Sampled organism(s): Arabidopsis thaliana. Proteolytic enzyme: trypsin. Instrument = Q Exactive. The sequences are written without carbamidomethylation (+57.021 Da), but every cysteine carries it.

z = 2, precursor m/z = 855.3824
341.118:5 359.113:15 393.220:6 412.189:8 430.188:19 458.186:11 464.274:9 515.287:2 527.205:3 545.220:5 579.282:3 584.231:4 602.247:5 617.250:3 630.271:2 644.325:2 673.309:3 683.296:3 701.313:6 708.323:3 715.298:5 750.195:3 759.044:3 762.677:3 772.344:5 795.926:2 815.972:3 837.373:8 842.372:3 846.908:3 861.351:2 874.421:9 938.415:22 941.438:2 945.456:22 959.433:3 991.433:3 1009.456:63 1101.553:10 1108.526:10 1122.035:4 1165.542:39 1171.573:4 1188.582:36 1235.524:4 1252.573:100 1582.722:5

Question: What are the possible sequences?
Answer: ADDGVSGVATEEDAVM[+15.9949]K
How sure: almost certain
Other candidates: -

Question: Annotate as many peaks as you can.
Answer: y12 1252.573, y9 1009.456, y11 1165.542, y12-64 1188.582, y9-64 945.456, y8 938.415, b4 359.113, b5 458.186, y10 1108.526, y8-64 874.421, y7 837.373, b8 701.313, y3 393.220, b7 602.247, b6 545.220, b9 772.344, y12-17 1235.524, b7-18 584.231, y6 708.323, y5 579.282, b8-18 683.296, y9-18 991.433, b6-18 527.205, y5-64 515.287, y6-64 644.325